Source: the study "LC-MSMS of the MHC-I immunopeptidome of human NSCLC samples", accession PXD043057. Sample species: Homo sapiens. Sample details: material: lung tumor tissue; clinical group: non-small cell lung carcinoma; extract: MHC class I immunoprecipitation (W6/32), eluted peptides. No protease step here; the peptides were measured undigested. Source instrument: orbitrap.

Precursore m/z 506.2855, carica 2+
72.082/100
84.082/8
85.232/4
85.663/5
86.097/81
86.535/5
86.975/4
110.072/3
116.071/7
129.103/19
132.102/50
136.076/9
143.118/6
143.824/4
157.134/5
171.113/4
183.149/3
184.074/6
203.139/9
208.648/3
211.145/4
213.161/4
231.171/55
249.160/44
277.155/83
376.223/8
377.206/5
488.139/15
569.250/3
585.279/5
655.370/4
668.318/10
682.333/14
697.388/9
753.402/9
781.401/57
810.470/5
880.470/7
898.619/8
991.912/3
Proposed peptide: VPHNYGLVL
Estimated confidence: 80%
Also possible: anything else, 20%
Peak labels:
imm(V) 72.08
imm(L/I) 86.10
imm(H) 110.07
y1 132.10
imm(Y) 136.08
internal-GL-CO 143.12
internal-GL 171.11
y2-H2O 213.16
y2 231.17
internal-PHNYG 569.25
b6 668.32
internal-PHNYGL 682.33
a7 753.40
b7 781.40
b8 880.47